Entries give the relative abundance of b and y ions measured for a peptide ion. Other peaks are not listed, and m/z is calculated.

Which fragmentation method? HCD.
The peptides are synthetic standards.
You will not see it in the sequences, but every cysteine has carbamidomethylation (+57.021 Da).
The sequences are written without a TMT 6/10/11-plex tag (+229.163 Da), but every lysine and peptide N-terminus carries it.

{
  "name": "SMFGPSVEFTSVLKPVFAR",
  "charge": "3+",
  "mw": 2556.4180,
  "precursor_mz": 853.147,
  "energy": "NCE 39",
  "mz_values": [175.12,246.16,295.18,317.20,393.22,448.24,473.81,492.29,530.35,579.88,589.35,595.31,623.40,652.33,673.92,747.46,811.98,836.42,861.51,905.03,935.49,946.60,953.55,982.06,985.05,1055.60,1059.69,1064.53,1083.11,1121.12,1156.64,1158.76,1192.16,1211.60,1245.79,1312.64,1346.84,1399.68,1493.90,1498.74,1622.95,1809.05,1963.12],
  "intensity_values": [509,100,40,559,120,739,120,40,180,140,999,659,170,929,210,350,120,579,60,30,340,330,200,260,320,140,430,559,50,60,30,190,130,70,340,60,290,50,170,50,120,30,20],
  "ann": ["y1+","y2+","y5++","b1+","y3+","b2+","y6++","y4+","y7++","y8++","y5+","b3+","y9++","b4+","y10++","y11++","y12++","b6+","y13++","y14++","b7+","y6+","y15++","y16++","b14++","y17++","y7+","b8+","b16++","y18++","b17++","y8+","b18++","b9+","y9+","b10+","y10+","b11+","y11+","b12+","y12+","y14+","y16+"]
}

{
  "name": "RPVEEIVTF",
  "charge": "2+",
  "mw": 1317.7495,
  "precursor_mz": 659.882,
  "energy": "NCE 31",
  "mz_values": [166.09,267.13,356.22,366.20,386.27,420.74,477.28,526.82,577.34,711.44,840.48,953.56,1052.63,1153.68],
  "intensity_values": [170,410,50,20,70,609,679,999,480,50,350,480,549,60],
  "ann": ["y1+","y2+","b4++","y3+","b1+","b5++","b6++","b7++","b8++","b4+","b5+","b6+","b7+","b8+"]
}

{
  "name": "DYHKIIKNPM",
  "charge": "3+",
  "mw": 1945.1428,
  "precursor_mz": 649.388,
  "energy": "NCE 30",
  "mz_values": [150.06,247.11,345.20,361.15,501.79,508.26,558.33,614.88,645.32,651.42,718.41,719.95,793.51,801.48,831.50,850.53,944.58,1002.58],
  "intensity_values": [55,472,926,109,799,218,999,600,363,436,400,254,109,491,309,182,182,36],
  "ann": ["y1+","y2+","b1+","y3+","b4++","b2+","b5++","b6++","b3+","y7++","y4+","y8++","b7++","y9++","y5+","b8++","y6+","b4+"]
}

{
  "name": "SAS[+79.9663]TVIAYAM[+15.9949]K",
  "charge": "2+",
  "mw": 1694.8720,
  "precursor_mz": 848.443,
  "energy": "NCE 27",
  "mz_values": [317.20,376.28,388.24,523.31,555.24,594.35,755.35,757.41,828.45,868.44,939.47,941.53,1040.60,1102.54,1141.65,1173.58],
  "intensity_values": [370,559,509,240,160,470,629,500,999,819,320,619,220,220,400,90],
  "ann": ["b1+","y1+","b2+","y2+","b3+","y3+","b5+","y4+","y5+","b6+","b7+","y6+","y7+","b8+","y8+","b9+"]
}

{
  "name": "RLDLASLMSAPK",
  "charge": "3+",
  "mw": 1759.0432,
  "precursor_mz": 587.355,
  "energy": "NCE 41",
  "mz_values": [237.17,307.69,316.20,364.24,376.28,399.76,443.27,473.33,499.81,544.37,565.33,608.85,614.38,631.40,727.47,762.44,798.50,875.52,885.54,998.62,1216.69],
  "intensity_values": [210,480,40,60,500,130,420,999,250,140,100,50,140,290,40,110,80,30,230,130,30],
  "ann": ["y2++","b3++","y4++","b4++","y1+","b5++","b6++","y2+","b7++","y3+","b8++","b9++","b3+","y4+","b4+","y5+","b5+","y6+","b6+","b7+","b9+"]
}

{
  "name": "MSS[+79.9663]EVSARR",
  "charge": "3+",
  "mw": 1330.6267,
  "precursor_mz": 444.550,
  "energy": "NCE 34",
  "mz_values": [166.11,175.12,201.63,245.15,294.68,331.22,359.20,361.21,448.24,489.29,588.36],
  "intensity_values": [10,330,50,180,999,20,90,140,30,150,10],
  "ann": ["y2++","y1+","y3++","y4++","y5++","y2+","y6++","b1+","b2+","y4+","y5+"]
}

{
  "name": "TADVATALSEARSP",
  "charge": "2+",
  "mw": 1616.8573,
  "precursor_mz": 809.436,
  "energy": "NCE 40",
  "mz_values": [116.07,203.10,331.22,359.20,402.26,430.24,517.28,559.28,616.35,644.33,646.32,687.39,708.39,751.90,759.40,788.44,830.44,859.47,931.48,972.56,1002.52,1059.59,1101.59,1188.63,1216.62,1259.67,1287.65],
  "intensity_values": [120,150,290,70,150,450,999,40,280,20,60,260,130,30,50,190,80,290,70,110,120,50,300,50,80,40,90],
  "ann": ["y1+","y2+","b1+","y3+","b2+","y4+","b3+","y5+","b4+","y13++","y6+","b5+","b12++","b13++","y7+","b6+","y8+","b7+","y9+","b8+","y10+","b9+","y11+","b10+","y12+","b11+","y13+"]
}

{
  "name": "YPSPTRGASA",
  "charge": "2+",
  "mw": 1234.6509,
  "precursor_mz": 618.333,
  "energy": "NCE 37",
  "mz_values": [177.09,393.23,461.25,466.26,490.29,530.29,573.81,577.32,659.35,746.38,775.42,843.43],
  "intensity_values": [100,639,20,80,20,20,50,200,80,60,60,999],
  "ann": ["y2+","b1+","y5+","b6++","b2+","b8++","b9++","b3+","y7+","y8+","b5+","y9+"]
}

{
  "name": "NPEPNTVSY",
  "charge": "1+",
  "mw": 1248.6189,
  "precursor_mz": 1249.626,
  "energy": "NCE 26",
  "mz_values": [344.21,441.27,570.31,667.36,680.33,781.40,882.45,906.42,981.52,1068.55],
  "intensity_values": [410,40,999,30,270,120,240,509,559,220],
  "ann": ["b1+","b2+","b3+","b4+","y6+","b5+","b6+","y8+","b7+","b8+"]
}

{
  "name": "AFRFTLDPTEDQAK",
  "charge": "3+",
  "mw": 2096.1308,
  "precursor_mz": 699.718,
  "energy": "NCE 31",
  "mz_values": [302.69,376.28,447.31,509.27,540.81,575.37,639.86,704.38,761.89,819.44,920.49,1017.54,1080.60],
  "intensity_values": [15,123,77,31,999,92,15,31,61,15,15,215,31],
  "ann": ["b3++","y1+","y2+","y7++","b7++","y3+","b9++","b10++","b11++","y5+","y6+","y7+","b7+"]
}

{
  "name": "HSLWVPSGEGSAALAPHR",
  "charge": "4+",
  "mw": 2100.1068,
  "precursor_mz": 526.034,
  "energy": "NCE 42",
  "mz_values": [175.12,205.12,312.18,367.23,377.22,409.23,426.75,454.26,480.27,567.35,593.35,640.34,664.39,735.43,753.42,822.46,852.49,879.48,1152.58],
  "intensity_values": [899,150,100,490,100,759,130,639,430,999,300,140,320,140,679,110,280,310,190],
  "ann": ["y1+","y3++","y2+","b1+","b4++","y3+","b5++","b2+","y4+","b3+","y5+","b10++","y6+","y7+","b4+","y8+","b5+","y9+","y12+"]
}

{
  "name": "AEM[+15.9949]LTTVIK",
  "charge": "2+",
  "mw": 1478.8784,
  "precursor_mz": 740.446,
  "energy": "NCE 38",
  "mz_values": [301.21,376.28,430.25,489.36,577.29,588.43,689.48,690.37,790.52,892.46,903.61,991.53,1104.62],
  "intensity_values": [490,999,669,539,130,310,390,50,260,50,120,50,30],
  "ann": ["b1+","y1+","b2+","y2+","b3+","y3+","y4+","b4+","y5+","b6+","y6+","b7+","b8+"]
}

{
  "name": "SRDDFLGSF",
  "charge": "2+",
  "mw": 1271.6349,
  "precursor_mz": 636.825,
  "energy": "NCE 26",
  "mz_values": [166.09,253.12,310.14,352.18,423.22,425.72,473.30,482.26,510.77,554.29,570.29,588.33,685.32,703.36,850.43,963.51,1020.53,1107.56],
  "intensity_values": [300,220,70,999,40,170,20,450,400,819,130,200,50,250,50,140,130,60],
  "ann": ["y1+","y2+","y3+","b4++","y4+","b5++","b2+","b6++","b7++","b8++","y5+","b3+","y6+","b4+","b5+","b6+","b7+","b8+"]
}